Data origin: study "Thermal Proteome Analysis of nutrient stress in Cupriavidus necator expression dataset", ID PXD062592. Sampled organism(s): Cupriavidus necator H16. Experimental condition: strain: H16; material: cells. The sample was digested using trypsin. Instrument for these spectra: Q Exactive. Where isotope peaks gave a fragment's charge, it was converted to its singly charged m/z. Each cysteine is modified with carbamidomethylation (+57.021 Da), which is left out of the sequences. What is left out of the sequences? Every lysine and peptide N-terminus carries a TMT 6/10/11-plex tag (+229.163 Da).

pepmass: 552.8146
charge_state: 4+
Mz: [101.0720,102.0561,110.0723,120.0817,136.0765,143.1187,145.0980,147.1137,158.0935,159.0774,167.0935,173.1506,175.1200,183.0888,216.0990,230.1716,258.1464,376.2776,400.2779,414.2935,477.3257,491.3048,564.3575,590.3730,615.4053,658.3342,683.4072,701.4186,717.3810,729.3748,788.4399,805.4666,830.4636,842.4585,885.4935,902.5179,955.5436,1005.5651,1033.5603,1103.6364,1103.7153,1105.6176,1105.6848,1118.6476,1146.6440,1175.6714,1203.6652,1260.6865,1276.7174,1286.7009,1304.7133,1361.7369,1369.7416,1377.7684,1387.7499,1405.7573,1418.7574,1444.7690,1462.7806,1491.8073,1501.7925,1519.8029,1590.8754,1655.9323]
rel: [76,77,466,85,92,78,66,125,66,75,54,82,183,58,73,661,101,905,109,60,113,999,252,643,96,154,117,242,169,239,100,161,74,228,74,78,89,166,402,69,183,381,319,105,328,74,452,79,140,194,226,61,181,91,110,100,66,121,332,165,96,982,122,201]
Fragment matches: 376.28 y1; 491.30 y2; 590.37 y3; 805.47 b5; 902.52 b6; 1033.56 b7; 1146.64 b8; 1203.67 b9; 1304.71 b10; 1405.76 b11; 1462.78 b12; 1519.80 b13; 788.44 b5-NH3; 885.49 b6-NH3; 1286.70 b10-H2O; 1387.75 b11-H2O; 1444.77 b12-H2O; 1501.79 b13-H2O; 1005.57 a7; 1118.65 a8; 1175.67 a9; 1276.72 a10; 1377.77 a11; 1491.81 a13; 159.08 int. GT; 216.10 int. TGG; 110.07 imm(H); 230.17 cleaved tag
ID: HARPNPMLGTTGGVVDK, near certain, 99%
Molecular formula: C90[13C]8H164N26[15N]2O27S; Precursor error: +1.9 ppm; Explained intensity: 64%; Backbone bonds with an ion: 12 of 16; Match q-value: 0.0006; Protein match: Large ribosomal subunit protein uL24 (rplX, Q0K630); Residues whose order the peaks leave open: H1-N5